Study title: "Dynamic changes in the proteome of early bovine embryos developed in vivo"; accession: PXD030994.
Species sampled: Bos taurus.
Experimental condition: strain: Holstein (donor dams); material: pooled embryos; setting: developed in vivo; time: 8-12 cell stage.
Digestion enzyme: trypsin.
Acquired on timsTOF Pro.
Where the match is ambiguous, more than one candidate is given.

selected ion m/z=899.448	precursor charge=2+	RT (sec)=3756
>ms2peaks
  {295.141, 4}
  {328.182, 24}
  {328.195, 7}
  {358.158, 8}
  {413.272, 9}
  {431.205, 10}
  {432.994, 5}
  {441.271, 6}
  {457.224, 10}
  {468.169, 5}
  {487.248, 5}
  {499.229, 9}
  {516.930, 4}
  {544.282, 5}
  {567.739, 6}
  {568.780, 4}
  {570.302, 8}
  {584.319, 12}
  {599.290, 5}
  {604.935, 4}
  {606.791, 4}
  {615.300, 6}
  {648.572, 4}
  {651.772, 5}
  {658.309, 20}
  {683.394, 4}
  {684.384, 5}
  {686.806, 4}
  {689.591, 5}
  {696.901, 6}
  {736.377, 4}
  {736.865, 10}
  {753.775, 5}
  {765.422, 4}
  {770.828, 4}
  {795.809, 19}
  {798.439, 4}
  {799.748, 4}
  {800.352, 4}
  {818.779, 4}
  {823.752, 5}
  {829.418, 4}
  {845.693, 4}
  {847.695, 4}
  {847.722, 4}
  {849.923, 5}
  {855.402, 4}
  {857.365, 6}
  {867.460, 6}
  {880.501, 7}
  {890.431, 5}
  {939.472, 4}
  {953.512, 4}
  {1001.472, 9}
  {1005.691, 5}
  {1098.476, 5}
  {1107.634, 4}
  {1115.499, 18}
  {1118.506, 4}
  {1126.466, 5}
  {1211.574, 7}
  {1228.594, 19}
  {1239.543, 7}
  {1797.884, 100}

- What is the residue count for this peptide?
  A total of 16 residues.

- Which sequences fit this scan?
  VIDIEINGDAVDLHM(+15.99)K 0.99

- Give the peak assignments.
  y3 431.21
y4 544.28
y7 829.42
y9 1001.47
y10 1115.50
y11 1228.59
y15++ 849.92
b3 328.18
b4 441.27
b5 570.30
b6 683.39
y7-CH4SO 765.42
y10-NH3 1098.48
y11-NH3 1211.57
a4 413.27
prec-H2O++ 890.43
prec 1797.88
int. DIE 358.16

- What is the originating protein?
  phosphatidate phosphatase (LPIN2, A0A3Q1LV95), residues 126 to 141.

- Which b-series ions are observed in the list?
  b3, b4, b5 and b6.

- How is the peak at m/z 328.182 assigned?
  Ion b3 is the peak at m/z 328.182: the first 3 residues (VID), charge 1+.

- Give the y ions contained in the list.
  y3, y4, y7, y9, y10, y11 and y15.